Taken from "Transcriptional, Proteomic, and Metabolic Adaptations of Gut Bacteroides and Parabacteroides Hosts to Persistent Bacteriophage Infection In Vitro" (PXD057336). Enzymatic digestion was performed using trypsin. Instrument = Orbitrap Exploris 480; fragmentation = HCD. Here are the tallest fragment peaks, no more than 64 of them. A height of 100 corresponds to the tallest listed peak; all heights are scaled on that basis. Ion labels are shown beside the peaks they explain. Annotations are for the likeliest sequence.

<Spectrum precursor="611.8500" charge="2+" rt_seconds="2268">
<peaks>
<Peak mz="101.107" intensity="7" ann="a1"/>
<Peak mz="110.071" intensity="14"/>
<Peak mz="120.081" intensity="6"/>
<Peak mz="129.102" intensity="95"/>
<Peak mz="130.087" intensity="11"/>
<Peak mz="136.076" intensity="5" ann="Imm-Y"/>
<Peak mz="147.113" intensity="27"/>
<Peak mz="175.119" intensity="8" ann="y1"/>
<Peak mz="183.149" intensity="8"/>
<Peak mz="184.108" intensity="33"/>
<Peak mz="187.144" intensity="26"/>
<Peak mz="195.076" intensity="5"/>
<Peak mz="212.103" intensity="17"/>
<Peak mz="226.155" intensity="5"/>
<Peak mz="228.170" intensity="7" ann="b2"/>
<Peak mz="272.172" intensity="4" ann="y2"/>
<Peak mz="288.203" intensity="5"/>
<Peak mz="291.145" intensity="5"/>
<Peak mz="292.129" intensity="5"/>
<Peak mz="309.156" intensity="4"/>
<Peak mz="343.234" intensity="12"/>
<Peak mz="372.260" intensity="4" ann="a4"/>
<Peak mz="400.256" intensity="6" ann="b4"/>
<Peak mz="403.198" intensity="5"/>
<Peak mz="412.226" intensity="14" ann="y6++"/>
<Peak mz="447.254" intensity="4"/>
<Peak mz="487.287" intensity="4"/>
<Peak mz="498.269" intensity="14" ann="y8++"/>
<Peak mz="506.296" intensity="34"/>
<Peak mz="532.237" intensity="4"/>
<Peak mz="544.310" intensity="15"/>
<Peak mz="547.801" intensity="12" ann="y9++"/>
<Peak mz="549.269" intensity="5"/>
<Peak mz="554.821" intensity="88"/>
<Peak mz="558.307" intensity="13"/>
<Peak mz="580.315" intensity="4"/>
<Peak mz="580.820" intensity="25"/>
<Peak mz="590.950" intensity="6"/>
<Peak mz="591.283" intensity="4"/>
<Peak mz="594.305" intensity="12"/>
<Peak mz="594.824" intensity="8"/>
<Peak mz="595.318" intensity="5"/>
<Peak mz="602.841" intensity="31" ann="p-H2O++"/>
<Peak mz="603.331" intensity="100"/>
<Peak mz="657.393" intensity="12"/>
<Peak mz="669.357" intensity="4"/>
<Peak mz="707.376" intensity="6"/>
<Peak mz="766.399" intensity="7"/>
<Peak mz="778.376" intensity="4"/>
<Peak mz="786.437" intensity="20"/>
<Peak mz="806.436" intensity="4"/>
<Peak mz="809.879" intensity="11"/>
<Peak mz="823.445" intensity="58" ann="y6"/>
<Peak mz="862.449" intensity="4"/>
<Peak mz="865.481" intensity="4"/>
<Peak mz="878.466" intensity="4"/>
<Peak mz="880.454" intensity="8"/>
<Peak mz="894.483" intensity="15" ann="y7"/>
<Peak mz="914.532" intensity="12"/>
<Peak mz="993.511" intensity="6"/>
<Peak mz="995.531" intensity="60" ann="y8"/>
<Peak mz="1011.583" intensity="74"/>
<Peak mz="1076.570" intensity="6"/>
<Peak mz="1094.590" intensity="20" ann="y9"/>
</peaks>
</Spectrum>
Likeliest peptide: KVTAPYKYPR
Confidence in the match: 0.99
Other candidates: none
Theoretical neutral mass: 1221.6870 Da | Error: -1.3 ppm | Explained intensity: 25% | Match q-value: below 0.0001 | Measured neutral mass: 1221.685 Da